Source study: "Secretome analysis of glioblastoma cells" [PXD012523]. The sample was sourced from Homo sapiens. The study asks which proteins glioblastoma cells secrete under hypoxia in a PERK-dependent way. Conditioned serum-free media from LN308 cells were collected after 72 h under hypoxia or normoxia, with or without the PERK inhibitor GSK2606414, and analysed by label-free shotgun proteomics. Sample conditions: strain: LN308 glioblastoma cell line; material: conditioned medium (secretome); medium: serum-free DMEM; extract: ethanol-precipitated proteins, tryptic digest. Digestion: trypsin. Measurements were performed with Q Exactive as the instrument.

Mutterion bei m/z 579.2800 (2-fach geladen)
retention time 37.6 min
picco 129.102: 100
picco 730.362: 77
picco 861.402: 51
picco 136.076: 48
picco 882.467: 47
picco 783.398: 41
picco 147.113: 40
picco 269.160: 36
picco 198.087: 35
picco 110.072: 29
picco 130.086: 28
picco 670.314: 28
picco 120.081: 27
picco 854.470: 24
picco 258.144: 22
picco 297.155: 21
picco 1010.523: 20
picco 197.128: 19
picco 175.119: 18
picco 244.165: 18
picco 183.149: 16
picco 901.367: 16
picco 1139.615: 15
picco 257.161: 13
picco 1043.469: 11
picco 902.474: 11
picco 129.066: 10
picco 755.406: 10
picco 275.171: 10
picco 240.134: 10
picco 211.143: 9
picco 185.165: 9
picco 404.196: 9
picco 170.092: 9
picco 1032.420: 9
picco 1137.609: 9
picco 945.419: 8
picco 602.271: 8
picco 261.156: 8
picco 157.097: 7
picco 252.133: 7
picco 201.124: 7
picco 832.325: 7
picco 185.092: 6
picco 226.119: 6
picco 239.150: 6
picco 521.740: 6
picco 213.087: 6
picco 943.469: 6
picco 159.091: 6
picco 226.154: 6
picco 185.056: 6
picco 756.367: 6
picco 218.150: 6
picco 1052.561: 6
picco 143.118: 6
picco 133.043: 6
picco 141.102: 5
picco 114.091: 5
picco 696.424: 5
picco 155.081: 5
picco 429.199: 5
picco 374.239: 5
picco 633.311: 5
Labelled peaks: 110.072 (imm H), 120.081 (imm F), 170.092 (a2), 175.119 (y1), 198.087 (b2), 269.160 (a3), 297.155 (b3), 633.311 (y5), 730.362 (y6), 861.402 (y7)
Suggested sequence: (+26)-NGVMPSHFSR 65%
Neutral mass: 1156.545 Da